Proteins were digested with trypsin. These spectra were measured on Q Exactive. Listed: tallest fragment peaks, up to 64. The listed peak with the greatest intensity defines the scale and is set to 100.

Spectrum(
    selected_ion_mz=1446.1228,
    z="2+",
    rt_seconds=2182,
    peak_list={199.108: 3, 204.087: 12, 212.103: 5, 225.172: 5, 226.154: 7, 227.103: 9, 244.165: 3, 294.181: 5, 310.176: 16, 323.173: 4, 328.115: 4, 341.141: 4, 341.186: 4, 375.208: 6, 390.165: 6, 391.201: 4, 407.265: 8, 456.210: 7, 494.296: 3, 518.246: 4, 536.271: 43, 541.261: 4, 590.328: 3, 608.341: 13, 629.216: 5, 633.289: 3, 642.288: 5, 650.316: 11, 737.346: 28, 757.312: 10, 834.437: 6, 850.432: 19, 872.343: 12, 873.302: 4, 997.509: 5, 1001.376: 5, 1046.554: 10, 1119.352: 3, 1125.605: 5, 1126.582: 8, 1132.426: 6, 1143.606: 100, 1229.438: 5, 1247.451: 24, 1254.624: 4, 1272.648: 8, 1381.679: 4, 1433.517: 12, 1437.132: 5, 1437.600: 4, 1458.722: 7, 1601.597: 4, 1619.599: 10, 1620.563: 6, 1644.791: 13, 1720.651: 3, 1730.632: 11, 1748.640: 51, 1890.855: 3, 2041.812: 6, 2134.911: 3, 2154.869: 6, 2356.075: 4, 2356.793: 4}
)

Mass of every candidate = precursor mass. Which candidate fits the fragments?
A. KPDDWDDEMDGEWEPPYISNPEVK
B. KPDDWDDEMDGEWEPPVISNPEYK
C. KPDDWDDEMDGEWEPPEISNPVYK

Candidate B.

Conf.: 99%
Peak assignments: 310.176 y2 | 536.271 y4 | 650.316 y5 | 737.346 y6 | 850.432 y7 | 1046.554 y9 | 1143.606 y10 | 1272.648 y11 | 1458.722 y12 | 1644.791 y14 | 1890.855 y16 | 2134.911 y18 | 226.154 b2 | 341.186 b3 | 456.210 b4 | 642.288 b5 | 757.312 b6 | 872.343 b7 | 1001.376 b8 | 1132.426 b9 | 1247.451 b10 | 1433.517 b12 | 1619.599 b13 | 1748.640 b14 | 2041.812 b17 | 633.289 y5-NH3 | 1126.582 y10-NH3 | 323.173 b3-H2O | 1229.438 b10-H2O | 1601.597 b13-H2O | 1730.632 b14-H2O | 1720.651 a14 | 1437.600 precursor-NH3(2+) | 199.108 internal EP-CO | 212.103 internal NP | 227.103 internal EP | 294.181 internal PPV | 328.115 internal PDD | 390.165 internal PEY | 407.265 internal PPVI | 494.296 internal PPVIS | 608.341 internal PPVISN | 629.216 internal PDDWD